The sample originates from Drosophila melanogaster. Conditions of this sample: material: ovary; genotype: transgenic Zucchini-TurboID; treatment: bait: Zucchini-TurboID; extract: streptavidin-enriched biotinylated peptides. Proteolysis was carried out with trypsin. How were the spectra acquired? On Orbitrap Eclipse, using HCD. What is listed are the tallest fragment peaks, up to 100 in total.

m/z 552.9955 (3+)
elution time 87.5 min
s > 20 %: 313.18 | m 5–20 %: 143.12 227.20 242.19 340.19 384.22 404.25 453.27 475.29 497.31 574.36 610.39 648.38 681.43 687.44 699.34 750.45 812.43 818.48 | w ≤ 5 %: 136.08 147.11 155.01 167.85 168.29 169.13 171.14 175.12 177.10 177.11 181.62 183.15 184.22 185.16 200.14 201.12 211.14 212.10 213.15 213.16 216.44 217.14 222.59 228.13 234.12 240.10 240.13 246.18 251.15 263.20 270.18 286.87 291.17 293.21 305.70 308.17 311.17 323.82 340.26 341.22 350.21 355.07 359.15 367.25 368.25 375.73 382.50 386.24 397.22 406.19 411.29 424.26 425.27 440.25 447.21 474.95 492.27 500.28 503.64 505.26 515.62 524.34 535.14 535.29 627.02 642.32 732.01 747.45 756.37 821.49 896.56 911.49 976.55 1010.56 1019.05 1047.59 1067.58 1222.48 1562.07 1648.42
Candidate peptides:
* (cam)-VINLLASAMLVAGTVK (75%)
* something unlisted (25%)
Measured neutral mass: 1655.965 Da
Peak labels:
mz,ion
147.11,y1
228.13,int(VAG)
242.19,a2
246.18,y2
270.18,b2
341.22,int(INL)
384.22,b3
386.24,y4-H2O
404.25,y4
475.29,y5
497.31,b4
574.36,y6
610.39,b5
681.43,b6
687.44,y7
750.45,b7-H2O
818.48,y8
821.49,b8-H2O
976.55,y10
1047.59,y11